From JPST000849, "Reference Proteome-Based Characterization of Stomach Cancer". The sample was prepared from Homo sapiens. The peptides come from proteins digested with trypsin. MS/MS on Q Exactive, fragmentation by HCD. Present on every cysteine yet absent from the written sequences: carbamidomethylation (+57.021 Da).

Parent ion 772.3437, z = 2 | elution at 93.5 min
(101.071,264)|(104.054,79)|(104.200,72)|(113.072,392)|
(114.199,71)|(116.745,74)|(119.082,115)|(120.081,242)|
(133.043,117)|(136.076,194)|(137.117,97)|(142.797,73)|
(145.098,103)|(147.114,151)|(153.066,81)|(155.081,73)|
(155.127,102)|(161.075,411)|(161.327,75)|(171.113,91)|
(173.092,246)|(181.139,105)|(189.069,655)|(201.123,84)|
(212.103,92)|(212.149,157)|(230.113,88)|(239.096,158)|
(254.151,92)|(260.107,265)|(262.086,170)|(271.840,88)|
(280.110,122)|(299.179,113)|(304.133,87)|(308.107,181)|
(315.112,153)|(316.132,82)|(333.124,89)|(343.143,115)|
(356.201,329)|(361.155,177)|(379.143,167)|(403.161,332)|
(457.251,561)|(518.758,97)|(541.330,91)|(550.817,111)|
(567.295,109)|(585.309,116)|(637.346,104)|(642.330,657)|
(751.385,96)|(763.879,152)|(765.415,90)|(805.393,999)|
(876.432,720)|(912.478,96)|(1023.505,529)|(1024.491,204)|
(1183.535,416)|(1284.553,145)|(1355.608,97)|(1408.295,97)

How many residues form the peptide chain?
Length: 15 residues.

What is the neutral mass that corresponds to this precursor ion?
It comes to 1542.673 Da, via (m/z − 1.00728) × 2.

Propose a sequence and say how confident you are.
GMATCFAYGQTGSGK[+8.0142] (confidence 99%)

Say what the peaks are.
101.07 → immonium Q
104.05 → immonium M
120.08 → immonium F
133.04 → immonium C(cam)
136.08 → immonium Y
137.12 → y1-H2O
145.10 → internal-AT-CO
155.08 → internal-AT-H2O
155.13 → y1
161.08 → a2
173.09 → internal-AT
189.07 → b2
212.10 → internal-QT-H2O
212.15 → y2
230.11 → internal-QT
260.11 → b3
262.09 → internal-TC
280.11 → internal-CF-CO
299.18 → y3
304.13 → internal-MAT
308.11 → internal-CF
315.11 → internal-ATC-H2O
333.12 → internal-ATC
343.14 → b4-H2O
356.20 → y4
361.16 → b4
379.14 → internal-CFA
457.25 → y5
567.30 → y6-H2O
585.31 → y6
642.33 → y7
805.39 → y8
876.43 → y9
1023.51 → y10
1183.54 → y11
1355.61 → y13

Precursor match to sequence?
Against the calculated m/z of 772.3416, the error is +2.7 ppm.

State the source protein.
Kinesin-like protein KIF2A (KIF2A, O00139), residues 305 to 319; number of other genes with the same peptide: 1.

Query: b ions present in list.
b2, b3 and b4.

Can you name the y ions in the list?
y1, y2, y3, y4, y5, y6, y7, y8, y9, y10, y11 and y13.